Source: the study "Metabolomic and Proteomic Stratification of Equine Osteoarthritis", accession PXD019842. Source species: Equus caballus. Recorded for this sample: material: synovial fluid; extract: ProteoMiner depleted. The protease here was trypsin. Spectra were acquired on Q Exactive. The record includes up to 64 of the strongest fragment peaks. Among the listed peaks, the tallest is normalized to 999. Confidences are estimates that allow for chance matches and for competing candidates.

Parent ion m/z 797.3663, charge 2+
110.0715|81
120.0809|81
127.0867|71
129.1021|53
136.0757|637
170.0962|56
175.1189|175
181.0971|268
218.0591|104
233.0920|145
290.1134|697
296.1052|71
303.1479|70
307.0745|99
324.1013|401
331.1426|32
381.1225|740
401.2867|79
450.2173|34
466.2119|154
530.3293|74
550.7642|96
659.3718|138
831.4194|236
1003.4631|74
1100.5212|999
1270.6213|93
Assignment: YC[Carbamidomethyl]GIPGDGDEELLR
Confidence in the match: confident, 99%
Modifications: carbamidomethylation on C2 | Monoisotopic mass: 1592.7141 Da | Error: +2.5 ppm | Explained intensity: 69% | Bond coverage: 9 of 13 | Neutral mass: 1592.718 Da | Peptide ends: one end was not made by the enzyme
Peak annotations: 175.1189 [y1]; 401.2867 [y3]; 530.3293 [y4]; 659.3718 [y5]; 831.4194 [y7]; 1003.4631 [y9]; 1100.5212 [y10]; 550.7642 [y10++]; 1270.6213 [y12]; 324.1013 [b2]; 381.1225 [b3]; 296.1052 [a2]; 218.0591 [int(C[Carbamidomethyl]G)]; 331.1426 [int(C[Carbamidomethyl]GI)]; 136.0757 [imm. Y]